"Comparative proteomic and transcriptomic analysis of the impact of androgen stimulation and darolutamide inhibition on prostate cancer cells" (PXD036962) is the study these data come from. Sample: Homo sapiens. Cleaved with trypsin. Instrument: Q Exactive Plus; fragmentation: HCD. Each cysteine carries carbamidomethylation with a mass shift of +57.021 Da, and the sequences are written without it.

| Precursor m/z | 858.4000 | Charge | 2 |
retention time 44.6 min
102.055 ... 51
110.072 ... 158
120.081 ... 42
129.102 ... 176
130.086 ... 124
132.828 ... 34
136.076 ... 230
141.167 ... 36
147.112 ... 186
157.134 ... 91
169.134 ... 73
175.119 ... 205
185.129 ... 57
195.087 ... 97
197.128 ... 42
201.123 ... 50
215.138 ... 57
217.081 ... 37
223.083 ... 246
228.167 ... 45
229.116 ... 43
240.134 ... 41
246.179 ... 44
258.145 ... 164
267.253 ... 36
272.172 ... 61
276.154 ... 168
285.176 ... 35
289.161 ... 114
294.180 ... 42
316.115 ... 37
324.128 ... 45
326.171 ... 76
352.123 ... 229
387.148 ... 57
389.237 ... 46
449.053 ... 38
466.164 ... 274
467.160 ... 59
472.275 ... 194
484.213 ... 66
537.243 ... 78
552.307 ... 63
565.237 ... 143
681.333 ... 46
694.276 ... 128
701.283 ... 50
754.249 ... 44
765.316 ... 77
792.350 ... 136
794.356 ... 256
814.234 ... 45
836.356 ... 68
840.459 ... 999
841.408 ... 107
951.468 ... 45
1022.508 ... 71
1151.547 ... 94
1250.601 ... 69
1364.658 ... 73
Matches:
* [Formyl]-GHENVEAAQAEYIEK (0.90)
PTMs: formylation on the N-terminus | Calculated mass: 1714.7798 Da | Mass error: +3.3 ppm | Intensity explained: 49% | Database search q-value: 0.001 | Species: Homo sapiens | Residues whose order the peaks leave open: G1-H2, Q9-A10
Assigned peaks: 102.06 is immonium E | 110.07 is immonium H | 129.10 is y1-18 | 130.09 is y1-17 | 136.08 is immonium Y | 147.11 is y1 | 195.09 is a2 | 201.12 is int. VE-28 | 223.08 is b2 | 229.12 is int. VE | 258.15 is y2-18 | 276.15 is y2 | 324.13 is a3 | 352.12 is b3 | 389.24 is y3 | 466.16 is b4 | 552.31 is y4 | 565.24 is b5 | 681.33 is y5 | 694.28 is b6 | 765.32 is b7 | 836.36 is b8 | 951.47 is y8 | 1022.51 is y9 | 1151.55 is y10 | 1250.60 is y11 | 1364.66 is y12